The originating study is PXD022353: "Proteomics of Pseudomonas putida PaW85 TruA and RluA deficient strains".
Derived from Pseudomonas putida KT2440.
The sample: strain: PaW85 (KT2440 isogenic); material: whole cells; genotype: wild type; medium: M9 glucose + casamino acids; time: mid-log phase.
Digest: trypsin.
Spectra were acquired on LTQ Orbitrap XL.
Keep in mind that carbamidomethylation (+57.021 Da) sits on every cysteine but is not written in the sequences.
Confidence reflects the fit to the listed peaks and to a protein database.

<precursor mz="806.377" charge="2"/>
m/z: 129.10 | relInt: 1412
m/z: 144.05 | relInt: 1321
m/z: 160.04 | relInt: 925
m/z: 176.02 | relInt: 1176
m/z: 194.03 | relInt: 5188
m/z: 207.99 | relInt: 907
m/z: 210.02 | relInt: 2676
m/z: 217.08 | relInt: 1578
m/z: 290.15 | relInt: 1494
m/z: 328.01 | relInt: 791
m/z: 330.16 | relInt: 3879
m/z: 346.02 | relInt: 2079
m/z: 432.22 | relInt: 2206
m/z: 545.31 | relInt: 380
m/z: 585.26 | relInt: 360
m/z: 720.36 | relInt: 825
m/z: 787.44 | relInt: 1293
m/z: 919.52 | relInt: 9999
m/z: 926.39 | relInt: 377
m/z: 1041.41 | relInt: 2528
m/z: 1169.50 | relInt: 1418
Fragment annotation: y2 = 290.15, y8 = 926.39, y9 = 1041.41, y10 = 1169.50, y10²⁺ = 585.26, b2 = 217.08, b3 = 330.16
Candidates:
1) SELIKDAETYGDDR [probable, 90%]
Theoretical neutral mass: 1610.7424 Da
Backbone bonds with an ion: 6 of 13
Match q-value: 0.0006
Taxon: Pseudomonas putida
Measured neutral mass: 1610.739 Da
Order not shown by the fragments: S1-E2, A7-D12, D13-R14